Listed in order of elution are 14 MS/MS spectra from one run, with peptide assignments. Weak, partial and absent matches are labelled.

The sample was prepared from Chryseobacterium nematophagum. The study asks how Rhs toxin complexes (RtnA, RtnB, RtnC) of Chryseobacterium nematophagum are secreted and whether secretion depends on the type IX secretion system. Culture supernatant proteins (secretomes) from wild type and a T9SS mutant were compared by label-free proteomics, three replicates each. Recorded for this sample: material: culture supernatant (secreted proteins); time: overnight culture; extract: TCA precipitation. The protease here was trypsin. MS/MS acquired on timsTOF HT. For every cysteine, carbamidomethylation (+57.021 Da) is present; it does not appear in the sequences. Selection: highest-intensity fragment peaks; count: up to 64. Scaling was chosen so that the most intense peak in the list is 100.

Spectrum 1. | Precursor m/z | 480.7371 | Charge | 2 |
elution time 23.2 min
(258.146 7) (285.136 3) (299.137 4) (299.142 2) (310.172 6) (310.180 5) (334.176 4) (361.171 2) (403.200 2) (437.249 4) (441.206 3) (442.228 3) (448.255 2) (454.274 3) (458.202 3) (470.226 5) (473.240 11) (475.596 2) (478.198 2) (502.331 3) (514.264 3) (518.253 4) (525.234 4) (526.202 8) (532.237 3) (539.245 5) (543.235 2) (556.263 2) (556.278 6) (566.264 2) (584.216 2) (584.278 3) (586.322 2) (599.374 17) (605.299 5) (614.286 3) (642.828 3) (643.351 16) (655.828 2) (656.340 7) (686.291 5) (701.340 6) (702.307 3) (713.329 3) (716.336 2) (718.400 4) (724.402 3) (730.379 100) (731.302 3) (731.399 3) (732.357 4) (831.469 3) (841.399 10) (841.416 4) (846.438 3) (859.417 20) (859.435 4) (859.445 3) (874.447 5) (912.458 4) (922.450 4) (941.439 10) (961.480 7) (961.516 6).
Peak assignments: 310.180 (y2), 473.240 (y3), 586.322 (y4), 643.351 (y5), 730.379 (y6), 859.417 (y7), 841.416 (y7-H2O), 470.226 (b5-H2O), 258.146 (internal-SGL), 334.176 (internal-GLY)
Putative IDs:
#1 TESGLYYK | 0.99

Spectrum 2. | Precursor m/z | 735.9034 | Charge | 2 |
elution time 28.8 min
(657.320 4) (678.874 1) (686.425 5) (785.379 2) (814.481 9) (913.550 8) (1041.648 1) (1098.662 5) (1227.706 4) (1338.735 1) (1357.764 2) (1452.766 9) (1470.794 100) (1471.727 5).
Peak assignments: 686.425 (y6), 814.481 (y7), 913.550 (y8), 1041.648 (y9), 1098.662 (y10), 1227.706 (y11), 678.874 (y12++), 657.320 (b6), 785.379 (b7), 1338.735 (y12-H2O), 1470.794 (p)
Putative IDs:
#1 NEEGKVQGLIVER | 0.99

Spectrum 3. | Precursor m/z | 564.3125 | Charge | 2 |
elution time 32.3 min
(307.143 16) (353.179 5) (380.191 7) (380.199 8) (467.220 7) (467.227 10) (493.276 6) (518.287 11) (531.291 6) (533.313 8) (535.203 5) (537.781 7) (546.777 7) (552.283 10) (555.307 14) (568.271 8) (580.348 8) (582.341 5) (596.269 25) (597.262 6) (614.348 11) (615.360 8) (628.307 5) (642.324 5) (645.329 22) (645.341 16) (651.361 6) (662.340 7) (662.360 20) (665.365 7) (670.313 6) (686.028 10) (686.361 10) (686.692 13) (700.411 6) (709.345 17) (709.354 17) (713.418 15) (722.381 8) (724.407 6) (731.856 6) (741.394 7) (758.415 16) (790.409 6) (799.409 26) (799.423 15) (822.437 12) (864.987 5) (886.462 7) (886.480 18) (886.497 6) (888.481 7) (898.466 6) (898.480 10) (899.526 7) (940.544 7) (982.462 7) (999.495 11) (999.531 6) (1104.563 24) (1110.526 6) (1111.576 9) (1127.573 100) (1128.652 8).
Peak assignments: 531.291 (y4), 645.329 (y5), 758.415 (y6), 886.480 (y8), 628.307 (y5-NH3), 741.394 (y6-NH3), 353.179 (b4-NH3), 555.307 (p-H2O++)
Putative IDs:
#1 QLGALNDLQR | 0.90

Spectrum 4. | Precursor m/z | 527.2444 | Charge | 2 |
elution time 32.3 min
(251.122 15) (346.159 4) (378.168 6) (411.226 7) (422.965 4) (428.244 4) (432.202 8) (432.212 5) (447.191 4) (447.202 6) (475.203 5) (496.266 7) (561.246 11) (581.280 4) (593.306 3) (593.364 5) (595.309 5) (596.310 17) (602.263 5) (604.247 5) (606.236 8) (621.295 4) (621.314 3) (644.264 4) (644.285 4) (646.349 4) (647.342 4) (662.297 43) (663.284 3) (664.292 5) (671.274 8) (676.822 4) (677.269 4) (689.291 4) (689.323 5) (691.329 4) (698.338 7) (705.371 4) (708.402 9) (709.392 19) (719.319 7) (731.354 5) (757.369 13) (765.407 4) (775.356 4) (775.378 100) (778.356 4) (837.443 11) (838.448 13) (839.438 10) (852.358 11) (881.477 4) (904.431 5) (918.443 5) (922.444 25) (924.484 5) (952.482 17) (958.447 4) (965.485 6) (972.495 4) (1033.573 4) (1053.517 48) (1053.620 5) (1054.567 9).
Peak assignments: 432.202 (y3), 561.246 (y4), 662.297 (y5), 775.378 (y6), 922.444 (y7), 644.285 (y5-H2O), 757.369 (y6-H2O), 904.431 (y7-H2O), 251.122 (a2)
Putative IDs:
#1 MFLTECPR | 0.99

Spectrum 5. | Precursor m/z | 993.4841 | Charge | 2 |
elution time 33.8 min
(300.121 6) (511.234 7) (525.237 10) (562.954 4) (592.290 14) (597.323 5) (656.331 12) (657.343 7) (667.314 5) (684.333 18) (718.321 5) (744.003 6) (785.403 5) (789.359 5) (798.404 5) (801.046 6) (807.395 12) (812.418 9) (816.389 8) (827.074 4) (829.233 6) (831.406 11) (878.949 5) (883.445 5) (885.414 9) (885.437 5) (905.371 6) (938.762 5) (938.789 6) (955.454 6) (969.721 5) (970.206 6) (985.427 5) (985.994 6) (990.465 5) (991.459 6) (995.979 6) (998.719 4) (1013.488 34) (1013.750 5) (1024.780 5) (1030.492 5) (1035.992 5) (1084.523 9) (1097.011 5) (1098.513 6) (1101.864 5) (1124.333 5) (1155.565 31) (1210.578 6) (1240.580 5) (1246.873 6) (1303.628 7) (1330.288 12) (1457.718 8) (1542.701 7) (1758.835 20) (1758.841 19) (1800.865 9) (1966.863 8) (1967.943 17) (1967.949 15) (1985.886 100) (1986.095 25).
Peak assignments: 597.323 (y5), 812.418 (y7), 1013.488 (y9), 1084.523 (y10), 1155.565 (y11), 1758.835 (y17), 684.333 (b7), 831.406 (b8), 525.237 (b5-NH3), 667.314 (b7-NH3), 885.414 (b9-NH3), 955.454 (b10-H2O)
Putative IDs:
#1 LNQGEAAFAASNTNISSYK | 0.90

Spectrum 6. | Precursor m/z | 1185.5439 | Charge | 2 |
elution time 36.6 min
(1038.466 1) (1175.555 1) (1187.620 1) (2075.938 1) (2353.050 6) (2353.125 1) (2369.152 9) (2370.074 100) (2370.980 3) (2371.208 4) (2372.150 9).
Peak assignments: 2075.938 (y18), 2370.074 (p)
Putative IDs:
#1 YMAFANNNIYVTNDKYDGEK | 0.60
#2 something else | 0.40

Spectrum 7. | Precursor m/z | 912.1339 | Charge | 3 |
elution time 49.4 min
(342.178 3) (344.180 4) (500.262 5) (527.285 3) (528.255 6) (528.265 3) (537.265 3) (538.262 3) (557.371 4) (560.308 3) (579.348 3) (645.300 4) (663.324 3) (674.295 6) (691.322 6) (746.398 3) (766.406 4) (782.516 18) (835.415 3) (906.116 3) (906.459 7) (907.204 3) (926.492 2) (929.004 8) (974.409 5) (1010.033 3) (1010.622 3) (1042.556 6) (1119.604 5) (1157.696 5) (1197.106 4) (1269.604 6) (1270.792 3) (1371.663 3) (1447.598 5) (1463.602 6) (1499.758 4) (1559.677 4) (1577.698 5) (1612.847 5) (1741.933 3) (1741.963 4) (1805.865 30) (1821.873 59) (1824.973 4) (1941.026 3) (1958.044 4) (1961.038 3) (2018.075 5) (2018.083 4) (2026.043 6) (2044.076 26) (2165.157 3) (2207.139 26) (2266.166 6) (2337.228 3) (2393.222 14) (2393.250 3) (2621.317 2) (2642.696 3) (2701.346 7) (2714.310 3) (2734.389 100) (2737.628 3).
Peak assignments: 557.371 (y5), 782.516 (y7), 1010.622 (y9), 1157.696 (y10), 579.348 (y10++), 1270.792 (y11), 1741.963 (y15), 2044.076 (y18), 2207.139 (y19), 2393.222 (y20), 1197.106 (y20++), 2621.317 (y23), 342.178 (b4), 528.255 (b5), 691.322 (b6), 1577.698 (b14), 2026.043 (y18-H2O), 674.295 (b6-NH3), 1447.598 (b13-NH3), 1559.677 (b14-H2O), 500.262 (a5), 663.324 (a6), 906.116 (p-H2O+++), 906.459 (p-NH3+++), 2734.389 (p)
Putative IDs:
#1 LGGNWYSTNNENNLFEVPKPLVTK | 0.90

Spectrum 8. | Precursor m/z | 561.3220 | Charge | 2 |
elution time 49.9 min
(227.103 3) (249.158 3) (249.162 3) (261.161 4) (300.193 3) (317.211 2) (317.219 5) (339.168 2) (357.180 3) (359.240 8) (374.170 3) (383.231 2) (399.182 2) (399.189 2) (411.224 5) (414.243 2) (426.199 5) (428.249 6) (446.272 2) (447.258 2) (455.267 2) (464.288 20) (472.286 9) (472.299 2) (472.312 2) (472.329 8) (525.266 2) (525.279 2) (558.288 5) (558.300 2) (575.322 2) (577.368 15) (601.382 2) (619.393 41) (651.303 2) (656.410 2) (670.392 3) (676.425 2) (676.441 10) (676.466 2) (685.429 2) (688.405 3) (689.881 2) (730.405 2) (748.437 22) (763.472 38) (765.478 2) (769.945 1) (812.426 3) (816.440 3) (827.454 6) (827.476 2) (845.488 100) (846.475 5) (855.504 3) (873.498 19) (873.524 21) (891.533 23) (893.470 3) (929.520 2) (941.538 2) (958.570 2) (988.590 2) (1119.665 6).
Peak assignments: 359.240 (y3), 472.329 (y4), 619.393 (y5), 748.437 (y6), 845.488 (y7), 958.570 (y8), 827.476 (y7-H2O), 414.243 (y7-H2O++), 941.538 (y8-NH3), 929.520 (b8-H2O), 249.162 (a2), 227.103 (internal-PE), 261.161 (internal-FI), 374.170 (internal-PEF), 558.288 (internal-PEFIA)
Putative IDs:
#1 YLPEFIALR | 0.99

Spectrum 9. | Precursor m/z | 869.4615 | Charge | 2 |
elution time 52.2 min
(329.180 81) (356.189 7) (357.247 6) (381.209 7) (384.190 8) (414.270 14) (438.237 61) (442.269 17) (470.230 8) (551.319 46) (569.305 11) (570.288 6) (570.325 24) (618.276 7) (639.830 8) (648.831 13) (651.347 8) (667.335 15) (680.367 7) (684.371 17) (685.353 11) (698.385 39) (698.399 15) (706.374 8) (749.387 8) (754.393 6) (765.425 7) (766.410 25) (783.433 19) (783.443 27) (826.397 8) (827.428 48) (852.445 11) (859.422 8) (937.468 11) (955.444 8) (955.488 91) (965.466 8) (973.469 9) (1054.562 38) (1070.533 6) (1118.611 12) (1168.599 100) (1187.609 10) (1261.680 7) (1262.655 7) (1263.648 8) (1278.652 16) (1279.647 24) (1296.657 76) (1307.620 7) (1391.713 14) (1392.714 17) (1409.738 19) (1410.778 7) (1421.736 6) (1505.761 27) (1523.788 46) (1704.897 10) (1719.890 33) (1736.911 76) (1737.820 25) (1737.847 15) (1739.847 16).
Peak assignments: 381.209 (y3), 438.237 (y4), 551.319 (y5), 698.385 (y6), 827.428 (y7), 955.488 (y8), 1054.562 (y9), 1168.599 (y10), 1296.657 (y11), 648.831 (y11++), 1409.738 (y12), 1523.788 (y13), 329.180 (b3), 442.269 (b4), 570.325 (b5), 684.371 (b6), 783.433 (b7), 1187.609 (b10), 937.468 (y8-H2O), 1278.652 (y11-H2O), 1279.647 (y11-NH3), 639.830 (y11-H2O++), 1391.713 (y12-H2O), 1392.714 (y12-NH3), 1505.761 (y13-H2O), 667.335 (b6-NH3), 765.425 (b7-H2O), 766.410 (b7-NH3), 414.270 (a4)
Putative IDs:
#1 TINIQNVQEFIGYAK | 0.99

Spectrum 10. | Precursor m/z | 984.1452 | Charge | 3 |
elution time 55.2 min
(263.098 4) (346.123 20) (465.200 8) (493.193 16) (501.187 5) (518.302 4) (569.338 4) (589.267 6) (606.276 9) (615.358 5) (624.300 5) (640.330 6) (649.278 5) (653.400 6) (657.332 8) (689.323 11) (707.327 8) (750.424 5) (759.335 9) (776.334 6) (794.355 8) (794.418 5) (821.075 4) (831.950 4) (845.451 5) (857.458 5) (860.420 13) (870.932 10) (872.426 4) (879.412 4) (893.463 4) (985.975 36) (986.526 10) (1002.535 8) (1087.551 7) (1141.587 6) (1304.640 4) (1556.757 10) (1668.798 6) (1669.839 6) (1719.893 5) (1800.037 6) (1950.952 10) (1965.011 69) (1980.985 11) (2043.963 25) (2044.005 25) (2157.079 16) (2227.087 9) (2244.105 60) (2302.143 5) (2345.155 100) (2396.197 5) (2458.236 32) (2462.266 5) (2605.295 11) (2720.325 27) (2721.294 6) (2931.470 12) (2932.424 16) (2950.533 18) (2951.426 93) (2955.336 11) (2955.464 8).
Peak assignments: 640.330 (y5), 1556.757 (y13), 1669.839 (y14), 870.932 (y15++), 2043.963 (y18), 2157.079 (y19), 2244.105 (y20), 2345.155 (y21), 2458.236 (y22), 2605.295 (y23), 2720.325 (y24), 346.123 (b3), 493.193 (b4), 606.276 (b5), 707.327 (b6), 794.355 (b7), 2227.087 (y20-NH3), 689.323 (b6-H2O), 776.334 (b7-H2O), 465.200 (a4)
Putative IDs:
#1 TEDFLTSIGM[+15.9949]VALCGDRDSILSDYKK | 0.90

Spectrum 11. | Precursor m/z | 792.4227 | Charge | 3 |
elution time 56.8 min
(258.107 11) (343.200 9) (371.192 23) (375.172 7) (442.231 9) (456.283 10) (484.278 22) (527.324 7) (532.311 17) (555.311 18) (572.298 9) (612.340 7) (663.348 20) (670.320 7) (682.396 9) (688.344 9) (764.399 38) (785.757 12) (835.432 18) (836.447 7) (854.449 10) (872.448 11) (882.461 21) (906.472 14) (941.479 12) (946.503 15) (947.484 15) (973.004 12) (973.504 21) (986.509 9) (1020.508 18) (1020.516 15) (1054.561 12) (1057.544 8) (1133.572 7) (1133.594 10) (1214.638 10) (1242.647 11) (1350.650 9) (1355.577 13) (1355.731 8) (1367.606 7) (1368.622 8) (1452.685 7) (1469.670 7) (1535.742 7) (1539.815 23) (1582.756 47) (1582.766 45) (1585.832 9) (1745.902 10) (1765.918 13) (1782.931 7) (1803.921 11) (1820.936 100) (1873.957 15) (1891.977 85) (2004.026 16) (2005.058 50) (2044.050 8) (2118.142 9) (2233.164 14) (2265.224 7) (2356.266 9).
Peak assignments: 532.311 (y5), 663.348 (y6), 764.399 (y7), 835.432 (y8), 906.472 (y9), 1020.516 (y10), 1133.594 (y11), 882.461 (y16++), 1820.936 (y17), 1891.977 (y18), 946.503 (y18++), 2005.058 (y19), 2118.142 (y20), 2233.164 (y21), 258.107 (b3), 371.192 (b4), 484.278 (b5), 555.311 (b6), 612.340 (b7), 872.448 (b9), 572.298 (b11++), 1242.647 (b12), 1355.731 (b13), 1214.638 (y12-H2O), 1745.902 (y16-H2O), 1803.921 (y17-NH3), 1873.957 (y18-H2O), 854.449 (b9-H2O), 343.200 (a4), 456.283 (a5), 375.172 (internal-AATM), 442.231 (internal-DVIN)
Putative IDs:
#1 AADLLAGPYRDVINAATMIGQSK | 0.99

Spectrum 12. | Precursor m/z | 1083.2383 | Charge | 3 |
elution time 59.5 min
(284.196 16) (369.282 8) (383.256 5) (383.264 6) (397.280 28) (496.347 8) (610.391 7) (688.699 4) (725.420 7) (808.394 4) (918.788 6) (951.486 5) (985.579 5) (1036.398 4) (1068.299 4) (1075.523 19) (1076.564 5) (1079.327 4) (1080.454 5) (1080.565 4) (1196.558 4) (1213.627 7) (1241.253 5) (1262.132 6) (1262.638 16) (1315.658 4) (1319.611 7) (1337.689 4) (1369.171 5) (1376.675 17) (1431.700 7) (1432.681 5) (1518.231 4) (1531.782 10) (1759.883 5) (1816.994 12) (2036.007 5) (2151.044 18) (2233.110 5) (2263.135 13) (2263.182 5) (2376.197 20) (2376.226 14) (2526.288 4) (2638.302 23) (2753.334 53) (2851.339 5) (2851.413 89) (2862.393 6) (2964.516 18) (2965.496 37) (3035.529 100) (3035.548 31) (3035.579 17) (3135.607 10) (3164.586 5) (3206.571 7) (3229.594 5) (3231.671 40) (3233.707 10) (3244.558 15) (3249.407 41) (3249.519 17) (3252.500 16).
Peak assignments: 1531.782 (y13), 1759.883 (y15), 2036.007 (y17), 1075.523 (y18++), 2263.135 (y19), 2376.197 (y20), 1262.132 (y21++), 2638.302 (y22), 1376.675 (y23++), 2851.413 (y24), 2964.516 (y25), 3035.529 (y26), 284.196 (b3), 397.280 (b4), 496.347 (b5), 610.391 (b6), 725.420 (b7), 985.579 (b9), 383.264 (internal-VAIV), 1262.638 (y21++ isotope), 2965.496 (y25 isotope)
Putative IDs:
#1 IVAIVNDFLINEFEVDRDEISNEANLKK | 0.90

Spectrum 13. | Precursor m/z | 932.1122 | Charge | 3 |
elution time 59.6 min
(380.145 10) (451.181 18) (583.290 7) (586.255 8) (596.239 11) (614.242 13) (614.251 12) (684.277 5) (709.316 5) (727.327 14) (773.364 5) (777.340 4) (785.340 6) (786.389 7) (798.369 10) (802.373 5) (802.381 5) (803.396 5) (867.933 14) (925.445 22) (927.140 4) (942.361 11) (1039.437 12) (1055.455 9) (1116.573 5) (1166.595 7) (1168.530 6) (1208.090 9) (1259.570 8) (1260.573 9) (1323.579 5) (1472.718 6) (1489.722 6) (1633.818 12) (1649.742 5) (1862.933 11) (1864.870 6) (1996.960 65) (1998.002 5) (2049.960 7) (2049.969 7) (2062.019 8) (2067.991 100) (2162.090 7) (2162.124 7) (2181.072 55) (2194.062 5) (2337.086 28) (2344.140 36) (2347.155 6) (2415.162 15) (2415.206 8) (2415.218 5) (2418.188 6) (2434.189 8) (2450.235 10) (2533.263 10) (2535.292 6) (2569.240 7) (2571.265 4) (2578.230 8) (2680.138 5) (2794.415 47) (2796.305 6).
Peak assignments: 583.290 (y10++), 1633.818 (y14), 867.933 (y15++), 925.445 (y16++), 1996.960 (y17), 2067.991 (y18), 2181.072 (y19), 2344.140 (y20), 2415.162 (y21), 1208.090 (y21++), 2578.230 (y22), 380.145 (b3), 451.181 (b4), 614.242 (b5), 727.327 (b6), 798.369 (b7), 2049.969 (y18-H2O), 596.239 (b5-H2O), 709.316 (b6-H2O), 586.255 (a5)
Putative IDs:
#1 TDYAYIAFDTPEELDAIRSEFEAK | 0.90

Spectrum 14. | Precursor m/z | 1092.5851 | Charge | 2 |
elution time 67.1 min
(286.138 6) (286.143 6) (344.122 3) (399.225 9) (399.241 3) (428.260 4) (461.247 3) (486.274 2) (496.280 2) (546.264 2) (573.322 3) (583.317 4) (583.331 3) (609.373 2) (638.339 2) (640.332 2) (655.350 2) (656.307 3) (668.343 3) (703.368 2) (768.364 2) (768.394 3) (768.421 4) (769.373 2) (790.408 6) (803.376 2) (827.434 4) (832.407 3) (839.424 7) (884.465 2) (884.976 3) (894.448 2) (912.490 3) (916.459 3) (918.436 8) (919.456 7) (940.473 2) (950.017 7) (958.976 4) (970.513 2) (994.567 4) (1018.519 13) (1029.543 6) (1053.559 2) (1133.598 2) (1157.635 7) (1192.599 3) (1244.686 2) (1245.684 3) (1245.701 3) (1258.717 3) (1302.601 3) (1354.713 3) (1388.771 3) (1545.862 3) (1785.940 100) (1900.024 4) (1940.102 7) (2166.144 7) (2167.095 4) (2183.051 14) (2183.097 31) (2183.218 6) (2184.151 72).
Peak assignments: 461.247 (y4), 703.368 (y6), 790.408 (y7), 919.456 (y8), 1018.519 (y9), 1244.686 (y11), 1785.940 (y18), 950.017 (y19++), 286.138 (b3), 399.225 (b4), 496.280 (b5), 583.317 (b6), 640.332 (b7), 768.394 (b9), 839.424 (b10), 940.473 (b11), 1053.559 (b12), 884.465 (y18-H2O++), 2184.151 (p), 1245.684 (y11 isotope)
Putative IDs:
#1 DGLIPSGGAATLIVESLESAQR | 0.99